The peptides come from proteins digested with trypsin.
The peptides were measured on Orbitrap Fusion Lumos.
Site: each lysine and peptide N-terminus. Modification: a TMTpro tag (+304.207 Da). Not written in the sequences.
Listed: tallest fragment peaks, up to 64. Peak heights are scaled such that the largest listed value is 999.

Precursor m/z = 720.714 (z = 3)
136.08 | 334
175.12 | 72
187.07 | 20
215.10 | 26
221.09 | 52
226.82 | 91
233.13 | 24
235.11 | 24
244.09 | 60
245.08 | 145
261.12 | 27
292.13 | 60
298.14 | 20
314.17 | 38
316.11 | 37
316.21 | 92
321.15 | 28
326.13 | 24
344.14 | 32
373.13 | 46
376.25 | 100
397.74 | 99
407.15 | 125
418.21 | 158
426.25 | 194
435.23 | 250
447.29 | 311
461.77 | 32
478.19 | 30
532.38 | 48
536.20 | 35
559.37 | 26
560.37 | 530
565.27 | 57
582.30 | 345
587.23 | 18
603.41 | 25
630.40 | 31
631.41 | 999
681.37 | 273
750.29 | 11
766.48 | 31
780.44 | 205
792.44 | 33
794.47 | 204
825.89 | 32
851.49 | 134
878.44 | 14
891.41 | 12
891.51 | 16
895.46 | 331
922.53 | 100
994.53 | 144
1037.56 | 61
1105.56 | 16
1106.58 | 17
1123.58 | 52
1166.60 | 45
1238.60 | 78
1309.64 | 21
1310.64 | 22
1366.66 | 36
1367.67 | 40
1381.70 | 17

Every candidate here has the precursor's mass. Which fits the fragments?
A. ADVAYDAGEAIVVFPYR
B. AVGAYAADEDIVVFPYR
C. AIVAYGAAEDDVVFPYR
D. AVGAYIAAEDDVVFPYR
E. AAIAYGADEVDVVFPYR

Selected: E, AAIAYGADEVDVVFPYR. Series b and y, matched ions: 6 for A, 6 for B, 7 for C, 7 for D and 20 for E.

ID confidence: 99%
Fragment matches: 136.08 Imm-Y, 175.12 y1, 187.07 int(AD), 215.10 int(VD), 221.09 int(YG), 233.13 int(PY-CO), 235.11 int(AY), 244.09 int(GAD), 245.08 int(DE), 261.12 int(PY), 292.13 int(AYG), 314.17 int(VDV), 316.11 int(ADE), 321.15 y2-NH3, 326.13 int(DEV-H2O), 344.14 int(DEV), 373.13 int(GADE), 376.25 b1, 407.15 int(YGAD), 418.21 y3-NH3, 435.23 y3, 447.29 b2, 532.38 a3, 560.37 b3, 565.27 y4-NH3, 582.30 y4, 603.41 a4, 631.41 b4, 681.37 y5, 766.48 a5, 780.44 y6, 794.47 b5, 851.49 b6, 878.44 y7-NH3, 895.46 y7, 922.53 b7, 994.53 y8, 1037.56 b8, 1105.56 y9-H2O, 1106.58 y9-H2O isotope, 1123.58 y9, 1166.60 b9, 1238.60 y10, 1309.64 y11, 1310.64 y11 isotope, 1366.66 y12, 1367.67 y12 isotope